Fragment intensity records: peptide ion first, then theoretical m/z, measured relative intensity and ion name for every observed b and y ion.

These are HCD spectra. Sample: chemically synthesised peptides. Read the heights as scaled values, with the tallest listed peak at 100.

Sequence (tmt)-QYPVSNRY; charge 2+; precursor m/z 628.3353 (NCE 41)
521.292  100 b2+
358.229  83 b1+
735.378  57 y6+
717.413  29 b4+
898.442  24 y7+
338.182  19 y2+
804.445  11 b5+
618.345  10 b3+
537.798  8 b7++
539.257  8 y4+
182.081  7 y1+
638.326  4 y5+
452.225  3 y3+

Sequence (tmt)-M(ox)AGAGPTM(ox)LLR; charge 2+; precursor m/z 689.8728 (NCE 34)
175.119  100 y1+
377.206  41 b1+
649.370  41 y5+
1002.540  24 y10+
633.323  21 b5+
576.301  19 b4+
548.323  15 y4+
448.243  13 b2+
803.444  13 y7+
931.503  13 y9+
505.264  11 b3+
831.423  11 b7+
288.203  10 y2+
401.287  9 y3+
978.459  5 b8+
746.423  4 y6+
874.482  3 y8+

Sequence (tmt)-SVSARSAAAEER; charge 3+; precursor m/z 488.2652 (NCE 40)
175.119  100 y1+
304.162  80 y2+
733.348  43 y7+
580.317  36 b10++
575.278  30 y5+
503.303  29 b3+
515.796  26 b9++
416.271  21 b2+
646.315  19 y6+
504.241  18 y4+
644.838  18 b11++
317.202  17 b1+
480.277  16 b8++
365.724  14 b5++
574.340  13 b4+
444.759  6 b7++
409.240  4 b6++
433.204  4 y3+
959.547  4 b8+

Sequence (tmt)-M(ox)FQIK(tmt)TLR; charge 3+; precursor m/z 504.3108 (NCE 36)
175.119  100 y1+
567.863  48 y7++
612.365  18 b6++
561.841  13 b5++
668.907  13 b7++
288.203  8 y2+
652.333  8 b3+
377.206  7 b1+
389.251  7 y3+
494.329  7 y6++
430.300  5 y5++
524.274  5 b2+
746.509  5 y4+
373.758  2 y4++
859.593  2 y5+

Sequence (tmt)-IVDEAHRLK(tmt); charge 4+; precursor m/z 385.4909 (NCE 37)
343.254  100 b1+
376.276  57 y1+
557.350  57 b3+
391.764  54 y4++
427.282  42 y5++
442.323  32 b2+
549.317  28 y7++
489.360  23 y2+
491.803  18 y6++
261.511  17 y4+++
323.234  16 y3++
686.392  12 b4+

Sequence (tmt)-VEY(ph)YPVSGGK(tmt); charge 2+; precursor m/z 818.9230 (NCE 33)
773.472  100 y6+
577.351  80 y4+
329.239  79 b1+
458.281  54 b2+
864.374  52 b4+
701.311  40 b3+
490.319  38 y3+
376.276  22 y1+
1060.495  20 b6+
433.297  19 y2+
936.535  19 y7+
1179.565  10 y8+
1308.607  10 y9+
676.419  7 y5+
961.427  5 b5+
1261.570  3 b9+
387.240  2 y6++
1147.527  2 b7+
1204.549  2 b8+

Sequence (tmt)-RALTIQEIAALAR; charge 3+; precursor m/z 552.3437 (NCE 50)
175.119  100 y1+
501.314  54 y5+
521.316  52 b7++
456.795  42 b6++
193.639  38 b1++
614.398  28 y6+
457.308  26 b2+
430.277  24 y4+
671.440  24 b4+
336.224  23 b4++
386.271  22 b1+
246.156  19 y2+
743.441  17 y7+
229.158  16 b2++
784.524  16 b5+
1041.625  15 b7+
359.240  13 y3+
392.766  13 b5++
570.393  12 b3+
871.500  11 y8+
912.583  11 b6+
285.700  8 b3++
577.858  6 b8++
984.584  3 y9+
613.377  2 b9++
1085.631  2 y10+
1269.753  2 y12+
1198.715  1 y11+

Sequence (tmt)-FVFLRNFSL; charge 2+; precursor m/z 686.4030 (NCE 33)
377.239  100 b1+
620.856  82 b8++
446.784  75 b5++
623.375  68 b3+
476.307  65 b2+
995.567  60 y8+
503.805  46 b6++
736.460  45 b4+
219.134  43 y2+
577.340  43 b7++
896.499  39 y7+
636.346  17 y5+
749.430  15 y6+
132.102  8 y1+
366.202  6 y3+
892.561  5 b5+
480.245  3 y4+

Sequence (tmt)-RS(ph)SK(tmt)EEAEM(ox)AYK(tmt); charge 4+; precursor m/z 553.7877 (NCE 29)
534.925  100 b9+++
376.276  74 y1+
539.339  73 y2+
485.913  65 b8+++
558.604  61 b10+++
610.376  54 y3+
419.220  40 b6+++
376.206  20 b5+++
728.366  17 b8++
442.899  16 b7+++
379.209  11 y4++
277.138  10 b2++
757.412  10 y4+
612.958  7 b11+++
663.845  7 b7++
801.884  7 b9++
270.173  6 y2++
628.326  5 b6++
830.437  5 y10++
333.191  4 b4+++
499.283  4 b4++

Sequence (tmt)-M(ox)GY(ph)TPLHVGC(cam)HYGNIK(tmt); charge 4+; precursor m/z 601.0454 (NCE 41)
376.276  100 y1+
660.424  85 y4+
489.360  30 y2+
823.488  29 y5+
563.254  23 b7++
778.304  23 b4+
603.403  22 y3+
988.441  15 b6+
434.227  14 b2+
677.257  10 b3+
707.367  10 y10++
638.837  7 y9++
480.777  6 y6++
589.303  6 y8++
612.788  6 b8++
641.299  6 b9++
721.314  6 b10++
377.206  4 b1+
789.843  4 b11++
560.792  3 y7++
1177.599  3 y8+
471.913  2 y10+++
812.435  2 y12++